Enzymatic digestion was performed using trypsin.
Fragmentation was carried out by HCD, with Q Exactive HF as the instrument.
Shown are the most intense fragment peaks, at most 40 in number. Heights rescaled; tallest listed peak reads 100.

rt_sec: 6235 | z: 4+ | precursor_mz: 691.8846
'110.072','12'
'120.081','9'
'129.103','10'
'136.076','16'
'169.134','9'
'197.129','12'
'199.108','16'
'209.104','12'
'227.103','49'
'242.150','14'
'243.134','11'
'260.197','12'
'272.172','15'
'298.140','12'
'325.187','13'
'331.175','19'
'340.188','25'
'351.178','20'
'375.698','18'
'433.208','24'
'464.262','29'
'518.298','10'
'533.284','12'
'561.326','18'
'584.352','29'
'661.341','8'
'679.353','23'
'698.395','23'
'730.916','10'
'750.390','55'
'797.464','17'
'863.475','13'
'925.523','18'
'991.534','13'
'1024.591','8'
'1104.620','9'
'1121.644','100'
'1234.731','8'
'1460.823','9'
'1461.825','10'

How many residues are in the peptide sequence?
A total of 26 residues.

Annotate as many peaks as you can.
272.172 -> y2 +PR; 584.352 -> y5 +PSK; 698.395 -> y6 +N; 797.464 -> y7 +V; 925.523 -> y8 +Q; 1024.591 -> y9 +V; 1121.644 -> y10 +P; 561.326 -> y10^2; 1234.731 -> y11 +L; 1460.823 -> y13 +PE; 730.916 -> y13^2; 209.104 -> b2 +HA; 351.178 -> b4 +AA; 464.262 -> b5 +L; 679.353 -> b7 +SQ; 750.390 -> b8 +A; 375.698 -> b8^2; 863.475 -> b9 +L; 991.534 -> b10 +Q; 1104.620 -> b11 +L; 533.284 -> b6-H2O; 661.341 -> b7-H2O; 331.175 -> b7-H2O^2; 169.134 -> internal-PV-CO; 197.129 -> internal-PV; 199.108 -> internal-PE-CO; 227.103 -> internal-PE; 242.150 -> internal-LQ; 243.134 -> internal-LE; 298.140 -> internal-EAP; 325.187 -> internal-PVQ; 340.188 -> internal-PEL; 110.072 -> Imm-H; 1461.825 -> y13 iso1

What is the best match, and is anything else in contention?
HAAALSQALQLEAPELPVQVNPSKPR - near certain

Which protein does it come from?
Selenoprotein H (Selenoh, Q3UQA7), residues 44 to 69.

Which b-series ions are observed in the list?
b2, b4, b5, b7, b8, b9, b10 and b11.